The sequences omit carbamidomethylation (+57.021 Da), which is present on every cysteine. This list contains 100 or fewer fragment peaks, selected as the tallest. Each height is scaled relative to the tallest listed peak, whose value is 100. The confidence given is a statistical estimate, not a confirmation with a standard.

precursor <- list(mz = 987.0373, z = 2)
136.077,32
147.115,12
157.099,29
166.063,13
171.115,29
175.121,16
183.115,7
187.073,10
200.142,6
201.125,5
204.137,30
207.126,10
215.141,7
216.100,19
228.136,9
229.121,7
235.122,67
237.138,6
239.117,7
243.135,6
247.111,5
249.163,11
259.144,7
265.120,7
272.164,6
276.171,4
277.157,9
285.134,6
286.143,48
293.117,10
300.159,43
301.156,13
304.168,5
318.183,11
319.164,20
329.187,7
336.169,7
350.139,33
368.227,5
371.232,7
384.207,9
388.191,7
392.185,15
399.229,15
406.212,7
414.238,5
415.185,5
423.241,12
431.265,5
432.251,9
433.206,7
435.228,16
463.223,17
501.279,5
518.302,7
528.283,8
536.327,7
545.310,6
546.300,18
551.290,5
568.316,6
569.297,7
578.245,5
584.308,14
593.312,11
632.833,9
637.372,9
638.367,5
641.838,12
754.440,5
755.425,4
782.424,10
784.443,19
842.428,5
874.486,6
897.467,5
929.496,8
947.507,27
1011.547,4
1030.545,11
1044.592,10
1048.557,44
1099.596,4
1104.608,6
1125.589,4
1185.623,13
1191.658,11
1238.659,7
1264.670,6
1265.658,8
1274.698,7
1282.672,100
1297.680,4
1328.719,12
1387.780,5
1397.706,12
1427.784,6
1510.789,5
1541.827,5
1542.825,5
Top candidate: GVEIFVHFGIN[Deamidated]TLNLNGK - low, 50%; or GVEIFVHFGINTLNLN[Deamidated]GK - very low, 35%; or GVEIFVHFGINTLN[Deamidated]LNGK - very low, 15%
These differ only in where the modification sits.
Matched peaks under the best match: [(147.12, "y1"), (157.10, "b2"), (204.14, "y2"), (286.14, "b3"), (301.16, "y3-NH3"), (318.18, "y3"), (329.19, "TLN internal"), (371.23, "a4"), (384.21, "FVH internal"), (399.23, "b4"), (414.24, "y4-NH3"), (431.27, "y4"), (433.21, "FGIN[Deamidated] internal"), (518.30, "a5"), (528.28, "b5-H2O"), (545.31, "y5"), (546.30, "b5"), (754.44, "a7"), (782.42, "b7"), (874.49, "y8"), (929.50, "b8"), (1044.59, "y10"), (1099.60, "b10"), (1191.66, "y11"), (1297.68, "b12-H2O"), (1328.72, "y12"), (1427.78, "y13"), (1542.83, "b14")]

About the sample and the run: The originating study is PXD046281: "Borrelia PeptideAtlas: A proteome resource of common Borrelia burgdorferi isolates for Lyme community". Species of origin: Borreliella burgdorferi. Conditions of this sample: strain: B31; time: stationary phase; method: Q Exactive.